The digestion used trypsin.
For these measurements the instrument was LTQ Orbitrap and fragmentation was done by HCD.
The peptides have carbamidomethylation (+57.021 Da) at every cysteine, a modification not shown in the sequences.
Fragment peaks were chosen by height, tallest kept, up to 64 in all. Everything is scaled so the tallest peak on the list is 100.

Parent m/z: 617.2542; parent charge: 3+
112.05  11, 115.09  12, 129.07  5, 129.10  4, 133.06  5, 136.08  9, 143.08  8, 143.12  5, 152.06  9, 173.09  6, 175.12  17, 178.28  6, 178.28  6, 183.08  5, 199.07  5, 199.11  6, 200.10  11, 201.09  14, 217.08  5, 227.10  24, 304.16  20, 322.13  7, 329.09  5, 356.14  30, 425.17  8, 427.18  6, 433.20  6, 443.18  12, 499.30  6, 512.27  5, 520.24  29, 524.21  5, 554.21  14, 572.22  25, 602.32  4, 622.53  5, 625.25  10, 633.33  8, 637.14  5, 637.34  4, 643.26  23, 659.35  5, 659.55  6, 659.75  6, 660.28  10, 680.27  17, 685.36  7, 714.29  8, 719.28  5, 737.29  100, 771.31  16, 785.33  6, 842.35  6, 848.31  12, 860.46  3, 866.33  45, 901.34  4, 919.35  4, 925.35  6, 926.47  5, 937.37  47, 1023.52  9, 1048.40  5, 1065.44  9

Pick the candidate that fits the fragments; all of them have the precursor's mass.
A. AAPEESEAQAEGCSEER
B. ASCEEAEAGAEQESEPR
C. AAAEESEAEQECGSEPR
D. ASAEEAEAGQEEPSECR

The answer is A. b and y ions matched in the spectrum: 11 for A, 2 for B, 2 for C and 1 for D.

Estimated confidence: very high, 99%
Ion assignments: a2+ at 115.09, b2+ at 143.08, EA-CO internal at 173.09, y1+ at 175.12, EA-H2O internal at 183.08, ES-H2O internal at 199.07, PE-CO internal at 199.11, AQ internal at 200.10, EA internal at 201.09, ES internal at 217.08, PE internal at 227.10, y2+ at 304.16, PEE internal at 356.14, APEE internal at 427.18, y3+ at 433.20, PEES internal at 443.18, y4+ at 520.24, y9-H2O++ at 524.21, PEESE internal at 572.22, PEESEA internal at 643.26, y5+ at 680.27, b7+ at 714.29, y6-H2O+ at 719.28, y6+ at 737.29, b8+ at 785.33, y7-H2O+ at 848.31, y7+ at 866.33, y8-H2O+ at 919.35, y8+ at 937.37, y9-NH3+ at 1048.40